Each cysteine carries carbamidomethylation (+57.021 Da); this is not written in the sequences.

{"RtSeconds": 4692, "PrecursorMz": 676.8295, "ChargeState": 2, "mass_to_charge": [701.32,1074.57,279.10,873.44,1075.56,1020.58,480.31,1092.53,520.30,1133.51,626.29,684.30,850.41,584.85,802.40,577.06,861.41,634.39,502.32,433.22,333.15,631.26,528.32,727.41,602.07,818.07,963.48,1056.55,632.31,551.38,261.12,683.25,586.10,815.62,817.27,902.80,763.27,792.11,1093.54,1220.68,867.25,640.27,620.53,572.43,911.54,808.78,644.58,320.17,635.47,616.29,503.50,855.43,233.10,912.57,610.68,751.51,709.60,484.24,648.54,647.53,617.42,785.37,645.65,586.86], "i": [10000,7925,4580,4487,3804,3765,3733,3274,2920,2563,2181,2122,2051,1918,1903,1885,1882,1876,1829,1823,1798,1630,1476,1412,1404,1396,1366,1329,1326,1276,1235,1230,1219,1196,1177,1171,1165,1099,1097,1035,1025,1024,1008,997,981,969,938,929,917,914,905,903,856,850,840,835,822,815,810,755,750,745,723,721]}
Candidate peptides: {"IFELSHPSYPY": 0.99}
Modifications: none; Molecular formula: C66H89N13O18; Monoisotopic mass: 1351.6449 Da; Precursor mass error: -0.3 ppm; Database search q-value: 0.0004; Source protein: Uncharacterized protein (mhp487, Q600G8); Location: 428-438; Protein's organism: Mesomycoplasma hyopneumoniae; Neutral mass: 1351.644 Da; Cleavage: one end was not made by the enzyme; Stretches of unproven order: P7-S8, P10-Y11
Peak annotations: 233.10 -> a2 | 261.12 -> b2 or y2-H2O | 279.10 -> y2 | 572.43 -> b5-H2O | 620.53 -> y10(2+) | 626.29 -> y5 | 727.41 -> b6 | 763.27 -> y6 | 850.41 -> y7 | 911.54 -> b8 | 963.48 -> y8 | 1056.55 -> b9-H2O | 1074.57 -> b9 | 1075.56 -> b9+i | 1092.53 -> y9 | 1093.54 -> y9+i

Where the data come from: The study's record names Mesomycoplasma hyopneumoniae 232 and Mycoplasma feriruminatoris. The sample: strain: 232; material: cells; medium: Hayflick medium without glucose with 0.5% sodium pyruvate; time: 48 h growth. Proteins were cut into peptides with trypsin. The fragmentation method was CID, and the measurements were made on LTQ Orbitrap Velos. Fragment m/z values are accurate only to about 0.5.